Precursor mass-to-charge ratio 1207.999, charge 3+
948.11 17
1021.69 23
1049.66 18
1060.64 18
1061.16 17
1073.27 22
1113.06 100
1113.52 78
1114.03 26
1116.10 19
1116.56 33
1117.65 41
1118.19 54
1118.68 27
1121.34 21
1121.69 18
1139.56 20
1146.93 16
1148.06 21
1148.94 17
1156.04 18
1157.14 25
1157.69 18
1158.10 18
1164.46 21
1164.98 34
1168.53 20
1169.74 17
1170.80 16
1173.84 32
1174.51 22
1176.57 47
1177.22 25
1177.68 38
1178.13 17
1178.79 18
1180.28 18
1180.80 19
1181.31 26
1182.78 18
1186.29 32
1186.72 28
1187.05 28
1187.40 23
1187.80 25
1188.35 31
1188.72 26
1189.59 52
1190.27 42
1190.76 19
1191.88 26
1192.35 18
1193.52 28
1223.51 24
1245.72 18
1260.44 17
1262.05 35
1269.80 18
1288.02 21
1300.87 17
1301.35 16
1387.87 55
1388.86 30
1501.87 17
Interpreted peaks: none made
Best candidate: unidentified

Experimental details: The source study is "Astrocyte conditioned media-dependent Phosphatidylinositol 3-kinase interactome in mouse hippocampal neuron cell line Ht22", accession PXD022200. The specimen is from Mus musculus. The sample: strain: Ht22; material: cells; extract: PI3K p85 immunoprecipitate; mixed channels: astrocyte conditioned media x3, cell-free media x3, blocking-peptide negative control. Protein digestion was performed with trypsin. Data were collected with CID fragmentation on Orbitrap Fusion. Expect fragment mass errors of up to 0.5 m/z.